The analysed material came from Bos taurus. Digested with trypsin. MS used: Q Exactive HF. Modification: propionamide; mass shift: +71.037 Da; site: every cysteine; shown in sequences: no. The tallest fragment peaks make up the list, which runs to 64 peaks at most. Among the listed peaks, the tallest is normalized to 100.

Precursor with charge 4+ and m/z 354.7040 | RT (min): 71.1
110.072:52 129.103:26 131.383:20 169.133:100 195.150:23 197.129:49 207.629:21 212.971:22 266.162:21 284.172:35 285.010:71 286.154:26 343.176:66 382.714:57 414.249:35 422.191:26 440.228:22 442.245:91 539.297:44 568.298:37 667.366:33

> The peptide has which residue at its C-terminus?
The residue is lysine (K).

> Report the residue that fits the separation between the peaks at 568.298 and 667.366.
gap=99.068; residue=valine (V); residue mass=99.068

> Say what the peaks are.
169.133 internal-VP-28, 442.245 b4, 343.176 b3, 382.714 y6^2, 110.072 imm(H), 197.129 internal-VP, 539.297 b5, 568.298 y4, 284.172 y2, 414.249 a4, 667.366 y5, 422.191 internal-FHH, 129.103 y1-18, 286.154 b2, 440.228 internal-WGVP, 266.162 y2-18

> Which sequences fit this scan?
VWGVPIPVFHHK (99%)

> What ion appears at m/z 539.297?
The ion at m/z 539.297 is b5, corresponding to the first 5 residues (VWGVP), charge 1+.

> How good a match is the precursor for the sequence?
The expected m/z is 354.7041, making the error -0.3 ppm.

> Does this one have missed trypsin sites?
No missed sites.

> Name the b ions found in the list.
b2, b3, b4 and b5.